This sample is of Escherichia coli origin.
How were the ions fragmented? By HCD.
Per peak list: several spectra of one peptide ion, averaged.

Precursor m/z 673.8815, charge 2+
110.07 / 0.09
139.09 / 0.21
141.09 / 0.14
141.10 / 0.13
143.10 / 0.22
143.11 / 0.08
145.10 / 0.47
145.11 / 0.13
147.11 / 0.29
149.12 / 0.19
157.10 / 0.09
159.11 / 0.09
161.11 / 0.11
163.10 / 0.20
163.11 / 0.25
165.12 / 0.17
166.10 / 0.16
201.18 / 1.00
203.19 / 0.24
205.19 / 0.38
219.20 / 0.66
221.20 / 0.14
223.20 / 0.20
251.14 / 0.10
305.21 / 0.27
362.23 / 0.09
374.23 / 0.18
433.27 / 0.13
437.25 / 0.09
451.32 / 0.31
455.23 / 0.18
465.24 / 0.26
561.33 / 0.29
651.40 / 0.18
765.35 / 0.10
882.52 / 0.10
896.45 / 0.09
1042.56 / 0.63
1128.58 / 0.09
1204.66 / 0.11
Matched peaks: 451.32 (y1) | 882.52 (y6) | 465.24 (b1) | 896.45 (b6) | 765.35 (b5-H2O) | 437.25 (a1) | 305.21 (cleaved tag)
Best hit: [iTRAQ8plex]-C[Carbamidomethyl]GSSSLK[iTRAQ8plex]
Probability correct: 0.90
Elemental formula: C42[13C]14H99N15[15N]2O18S
Monoisotopic mass: 1345.7485 Da
Intensity explained: 14%
Bond coverage: 2 of 6
Order not fixed by the main ion series: G2-L6